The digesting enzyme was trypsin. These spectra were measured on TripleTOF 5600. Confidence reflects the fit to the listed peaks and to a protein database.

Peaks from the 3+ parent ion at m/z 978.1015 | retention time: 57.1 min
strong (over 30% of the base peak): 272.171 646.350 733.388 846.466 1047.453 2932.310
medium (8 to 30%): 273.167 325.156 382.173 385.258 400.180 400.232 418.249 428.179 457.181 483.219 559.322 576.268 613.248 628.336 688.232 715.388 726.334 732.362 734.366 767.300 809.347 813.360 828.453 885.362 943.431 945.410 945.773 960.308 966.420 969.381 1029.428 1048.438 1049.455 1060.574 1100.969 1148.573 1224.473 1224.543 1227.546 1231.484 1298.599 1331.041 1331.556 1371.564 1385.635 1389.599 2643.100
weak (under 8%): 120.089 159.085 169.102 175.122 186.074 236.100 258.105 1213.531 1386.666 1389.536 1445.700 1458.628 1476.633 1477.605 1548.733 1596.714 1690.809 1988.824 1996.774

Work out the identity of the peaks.
y1 at 175.122, y2 at 272.171, y3 at 385.258, y5 at 559.322, y6 at 646.350, y7 at 733.388, y8 at 846.466, y10 at 1060.574, y11 at 1227.546, y12 at 1298.599, y13 at 1385.635, y19^2 at 943.431, b5 at 400.180, b12 at 1047.453, b16 at 1389.599, b17 at 1476.633, y6-H2O at 628.336, y8-H2O at 828.453, y15-H3PO4 at 1445.700, y16-H2O at 1596.714, y18-H3PO4 at 1690.809, b5-H2O at 382.173, b10-H2O at 809.347, b12-H2O at 1029.428, b14-H2O at 1213.531, b16-H2O at 1371.564, b17-H2O at 1458.628, b23-H3PO4 at 1988.824, b29-H2O at 2643.100, parent at 2932.310, int. PSGEG at 428.179

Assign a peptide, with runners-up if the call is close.
#1 VGAGDGPSGEGYPSSASASAS(ph)DVLSSSSLPR (confidence 0.95)

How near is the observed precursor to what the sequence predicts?
Calc. m/z 978.0996, error +1.9 ppm.